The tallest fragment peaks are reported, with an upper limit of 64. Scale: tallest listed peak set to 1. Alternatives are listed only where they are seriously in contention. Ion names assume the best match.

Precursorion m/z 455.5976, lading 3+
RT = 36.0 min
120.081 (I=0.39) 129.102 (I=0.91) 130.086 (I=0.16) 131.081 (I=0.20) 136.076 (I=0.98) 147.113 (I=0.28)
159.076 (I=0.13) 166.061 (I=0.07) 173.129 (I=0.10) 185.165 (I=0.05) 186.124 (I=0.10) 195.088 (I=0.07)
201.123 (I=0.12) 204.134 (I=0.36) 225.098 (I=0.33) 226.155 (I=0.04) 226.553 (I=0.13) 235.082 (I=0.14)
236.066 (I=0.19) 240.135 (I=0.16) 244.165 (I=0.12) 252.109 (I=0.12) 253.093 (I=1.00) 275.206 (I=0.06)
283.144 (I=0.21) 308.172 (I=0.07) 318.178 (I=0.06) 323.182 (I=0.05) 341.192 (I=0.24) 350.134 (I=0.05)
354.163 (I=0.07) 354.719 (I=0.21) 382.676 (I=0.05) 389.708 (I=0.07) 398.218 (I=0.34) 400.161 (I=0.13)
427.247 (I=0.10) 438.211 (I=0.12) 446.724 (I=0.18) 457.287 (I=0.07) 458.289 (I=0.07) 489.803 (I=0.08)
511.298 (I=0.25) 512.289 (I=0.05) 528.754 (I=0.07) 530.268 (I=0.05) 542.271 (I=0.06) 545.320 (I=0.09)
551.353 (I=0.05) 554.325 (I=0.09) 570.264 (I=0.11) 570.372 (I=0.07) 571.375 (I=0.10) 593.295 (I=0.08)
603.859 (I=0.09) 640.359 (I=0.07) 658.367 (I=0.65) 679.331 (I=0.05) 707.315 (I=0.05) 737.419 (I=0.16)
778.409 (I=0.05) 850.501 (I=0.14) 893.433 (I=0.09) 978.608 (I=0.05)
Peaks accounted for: 147.113: y1, 275.206: y2, 551.353: y4, 737.419: y6, 850.501: y7, 978.608: y8, 489.803: y8^2+, 554.325: y9^2+, 603.859: y10^2+, 159.076: b2, 129.102: y1-H2O, 130.086: y1-NH3, 545.320: y9-H2O^2+, 240.135: b3-H2O, 131.081: a2, 350.134: int GEY, 136.076: Imm-Y
Best hit: GTVEKIGEYLKK
Conf.: almost certain, 99%
Modified residues: none
Chemical formula: C62H105N15O19
Precursor mass error: -0.1 ppm
Share of listed intensity explained: 34%
Cleavages seen: 8 of 11
Source protein: Fe-dependent oxidoreductase, alcohol dehydrogenase (Ferpe_1959, H9UER4)
Protein's organism: Fervidobacterium pennivorans

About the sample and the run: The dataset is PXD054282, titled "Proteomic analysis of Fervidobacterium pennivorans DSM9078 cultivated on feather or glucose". organism=Fervidobacterium pennivorans DSM 9078. Experimental condition: strain: DSM 9078; genome: CP003260. Enzyme: trypsin. Instrument used: Orbitrap Exploris 480.